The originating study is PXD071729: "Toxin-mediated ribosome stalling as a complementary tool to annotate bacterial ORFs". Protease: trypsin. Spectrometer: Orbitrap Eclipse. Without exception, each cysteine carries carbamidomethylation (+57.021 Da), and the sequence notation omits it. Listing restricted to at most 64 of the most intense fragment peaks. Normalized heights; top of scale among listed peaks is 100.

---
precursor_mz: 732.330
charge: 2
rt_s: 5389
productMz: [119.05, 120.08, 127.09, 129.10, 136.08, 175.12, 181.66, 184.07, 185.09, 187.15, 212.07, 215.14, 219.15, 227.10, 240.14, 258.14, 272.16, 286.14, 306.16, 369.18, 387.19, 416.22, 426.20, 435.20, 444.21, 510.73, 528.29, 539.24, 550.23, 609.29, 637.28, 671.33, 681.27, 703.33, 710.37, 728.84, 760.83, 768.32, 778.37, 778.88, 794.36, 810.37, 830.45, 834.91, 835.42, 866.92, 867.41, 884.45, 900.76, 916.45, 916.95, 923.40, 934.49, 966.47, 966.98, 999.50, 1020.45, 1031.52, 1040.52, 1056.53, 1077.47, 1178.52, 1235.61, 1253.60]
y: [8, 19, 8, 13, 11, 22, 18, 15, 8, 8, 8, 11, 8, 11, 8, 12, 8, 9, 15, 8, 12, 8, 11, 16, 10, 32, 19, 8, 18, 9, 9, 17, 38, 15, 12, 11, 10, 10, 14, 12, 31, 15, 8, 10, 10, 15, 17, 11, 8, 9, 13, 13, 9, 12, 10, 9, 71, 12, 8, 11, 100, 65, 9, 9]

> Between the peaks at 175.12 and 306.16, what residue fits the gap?
The match is methionine (M): gap 131.04, residue mass 131.04.

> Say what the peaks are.
y1 +R (175.12), y2 +M (306.16), y3 +E (435.20), y4 +D (550.23), y5 +M (681.27), y6 +L (794.36), y7 +E (923.40), y8 +P (1020.45), y8++ (510.73), y9 +G (1077.47), y9++ (539.24), y10 +T (1178.52), b3 +N[+0.9840]GI (286.14), b4 +T (387.19), b5 +G (444.21), b4-H2O (369.18), b5-H2O (426.20), a3 (258.14), a5 (416.22), internal IT-CO (187.15), internal IT (215.14), internal PE (227.10), internal GIT (272.16)

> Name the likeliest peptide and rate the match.
1. N[+0.9840]GITGPELMDEMR [95%]

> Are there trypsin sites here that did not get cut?
Missed sites: 0.

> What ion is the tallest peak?
m/z 1077.47 is y9: the last 9 residues (GPELMDEMR), charge 1+.